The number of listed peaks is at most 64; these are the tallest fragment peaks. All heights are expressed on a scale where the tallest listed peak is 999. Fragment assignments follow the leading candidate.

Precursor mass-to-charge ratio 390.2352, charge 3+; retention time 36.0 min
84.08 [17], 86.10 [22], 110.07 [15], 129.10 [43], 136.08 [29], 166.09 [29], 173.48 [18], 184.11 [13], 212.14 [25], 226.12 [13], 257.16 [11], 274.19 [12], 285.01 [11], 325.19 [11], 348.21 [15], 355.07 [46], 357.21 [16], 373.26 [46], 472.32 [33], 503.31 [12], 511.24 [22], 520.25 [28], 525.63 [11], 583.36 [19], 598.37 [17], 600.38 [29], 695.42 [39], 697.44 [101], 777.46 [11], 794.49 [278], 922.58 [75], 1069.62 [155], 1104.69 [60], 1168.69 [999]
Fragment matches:
84.08	imm K-NH3
257.16	y2-NH3
274.19	y2
325.19	internal PQV
357.21	y9+++
373.26	y3
472.32	y4
583.36	y5-NH3
600.38	y5
697.44	y6
777.46	y7-NH3
794.49	y7
922.58	y8
1069.62	y9
1168.69	precursor
Interpretation: VM(+15.99)KPPQVVRV, 0.99
PTMs: oxidation on M2
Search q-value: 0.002
From protein: Eukaryotic translation initiation factor 2 subunit 2 (EIF2S2, P20042)
Organism: Homo sapiens
Measured neutral mass: 1167.684 Da
Residues the ladder does not order: R9-V10

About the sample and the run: In terms of species, the sample is from Homo sapiens. The study characterises the HLA class I immunopeptidome of an Ewing sarcoma cell line expressing HLA-A*02:01 to find presented epitopes of the tumour-associated antigen LOXHD1. Cells were analysed before and after interferon gamma exposure, and the eluted peptides were fractionated into pools before LC-MS. Sample details: run type: fraction series; strain: SK-N-MC expressing HLA-A*02:01; material: cells; health: Ewing sarcoma; treatment: untreated; extract: HLA class I peptides (bb7.2 immunoprecipitation); fraction: 8. The peptides were measured without protease digestion. Recorded on Orbitrap Fusion.